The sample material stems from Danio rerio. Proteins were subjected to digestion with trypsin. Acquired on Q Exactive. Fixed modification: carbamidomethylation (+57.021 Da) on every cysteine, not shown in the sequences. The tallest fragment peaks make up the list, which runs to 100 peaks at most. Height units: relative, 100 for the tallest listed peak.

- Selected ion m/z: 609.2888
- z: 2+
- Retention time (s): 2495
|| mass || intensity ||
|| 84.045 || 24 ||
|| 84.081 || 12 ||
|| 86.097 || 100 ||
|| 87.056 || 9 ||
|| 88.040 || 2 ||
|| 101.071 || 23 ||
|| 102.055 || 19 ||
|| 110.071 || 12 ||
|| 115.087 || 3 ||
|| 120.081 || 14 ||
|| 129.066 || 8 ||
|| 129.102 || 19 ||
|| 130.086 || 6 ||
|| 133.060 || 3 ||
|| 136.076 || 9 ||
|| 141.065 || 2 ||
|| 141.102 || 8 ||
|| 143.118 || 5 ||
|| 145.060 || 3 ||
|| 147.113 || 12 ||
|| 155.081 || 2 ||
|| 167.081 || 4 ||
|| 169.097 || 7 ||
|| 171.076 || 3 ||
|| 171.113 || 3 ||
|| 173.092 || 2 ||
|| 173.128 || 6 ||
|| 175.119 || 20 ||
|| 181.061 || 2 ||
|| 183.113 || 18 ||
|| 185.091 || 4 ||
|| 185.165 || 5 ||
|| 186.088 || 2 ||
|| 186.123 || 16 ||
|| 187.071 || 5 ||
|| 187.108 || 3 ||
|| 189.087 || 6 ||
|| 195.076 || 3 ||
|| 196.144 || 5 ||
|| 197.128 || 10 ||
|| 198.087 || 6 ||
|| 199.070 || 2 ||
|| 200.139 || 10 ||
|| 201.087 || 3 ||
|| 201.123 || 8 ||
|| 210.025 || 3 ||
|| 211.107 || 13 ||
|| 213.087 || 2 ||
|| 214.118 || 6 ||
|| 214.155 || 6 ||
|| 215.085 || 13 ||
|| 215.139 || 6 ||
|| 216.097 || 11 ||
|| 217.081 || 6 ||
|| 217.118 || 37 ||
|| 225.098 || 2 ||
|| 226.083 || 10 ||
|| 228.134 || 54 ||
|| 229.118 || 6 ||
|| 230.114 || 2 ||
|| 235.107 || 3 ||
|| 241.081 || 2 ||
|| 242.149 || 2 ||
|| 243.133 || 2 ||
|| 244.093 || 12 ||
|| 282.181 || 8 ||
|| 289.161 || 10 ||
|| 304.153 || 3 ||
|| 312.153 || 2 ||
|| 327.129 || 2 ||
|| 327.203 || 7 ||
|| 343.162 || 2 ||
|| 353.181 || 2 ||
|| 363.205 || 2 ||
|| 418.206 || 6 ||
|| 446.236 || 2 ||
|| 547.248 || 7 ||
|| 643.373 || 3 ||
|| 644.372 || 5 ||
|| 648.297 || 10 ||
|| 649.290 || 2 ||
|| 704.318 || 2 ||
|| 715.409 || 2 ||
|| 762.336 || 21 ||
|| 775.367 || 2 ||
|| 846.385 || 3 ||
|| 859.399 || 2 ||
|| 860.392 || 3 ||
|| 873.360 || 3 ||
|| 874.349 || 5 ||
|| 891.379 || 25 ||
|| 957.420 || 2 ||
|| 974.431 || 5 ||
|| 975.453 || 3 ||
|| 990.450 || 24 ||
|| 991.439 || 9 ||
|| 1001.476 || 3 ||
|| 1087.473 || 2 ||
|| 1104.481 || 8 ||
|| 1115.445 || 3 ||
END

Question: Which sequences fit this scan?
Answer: INVENTEENR, 99%

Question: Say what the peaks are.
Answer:
84.045  imm E-H2O
86.097  imm L/I
87.056  imm N
102.055  imm E
175.119  y1
200.139  a2
211.107  b2-NH3
228.134  b2
289.161  y2
327.203  b3
343.162  int(NVE)
418.206  y3
547.248  y4
648.297  y5
762.336  y6
873.360  y7-H2O
874.349  y7-NH3
891.379  y7
990.450  y8
1087.473  y9-NH3
1104.481  y9

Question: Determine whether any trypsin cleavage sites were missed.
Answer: No missed cleavages.